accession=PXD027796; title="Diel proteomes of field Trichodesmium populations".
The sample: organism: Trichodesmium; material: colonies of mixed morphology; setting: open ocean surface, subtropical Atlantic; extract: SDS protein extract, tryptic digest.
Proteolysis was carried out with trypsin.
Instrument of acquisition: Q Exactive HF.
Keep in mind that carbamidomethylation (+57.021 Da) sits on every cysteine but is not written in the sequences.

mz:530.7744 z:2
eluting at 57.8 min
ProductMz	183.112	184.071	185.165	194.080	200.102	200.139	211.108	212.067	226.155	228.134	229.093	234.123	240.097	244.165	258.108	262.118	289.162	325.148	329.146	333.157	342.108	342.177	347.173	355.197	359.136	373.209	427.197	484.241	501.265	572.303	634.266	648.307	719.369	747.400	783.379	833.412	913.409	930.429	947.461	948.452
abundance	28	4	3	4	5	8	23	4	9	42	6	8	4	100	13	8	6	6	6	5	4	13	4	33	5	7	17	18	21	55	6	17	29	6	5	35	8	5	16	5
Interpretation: LNNFAQEPK
How sure: 0.99
Formula: C47H73N13O15 | Backbone bonds with an ion: 7 of 8 | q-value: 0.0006
Fragment matches: 200.10: int AQ; 200.14: a2; 211.11: b2-NH3; 226.16: y2-H2O; 228.13: b2; 229.09: int NN; 234.12: int NF-CO; 240.10: int QE-H2O; 244.17: y2; 258.11: int QE; 262.12: int NF; 325.15: b3-NH3; 329.15: int AQE; 333.16: int NFA; 342.18: b3; 347.17: int FAQ; 355.20: y3-H2O; 373.21: y3; 484.24: y4-NH3; 501.27: y4; 572.30: y5; 719.37: y6; 833.41: y7; 930.43: y8-NH3; 947.46: y8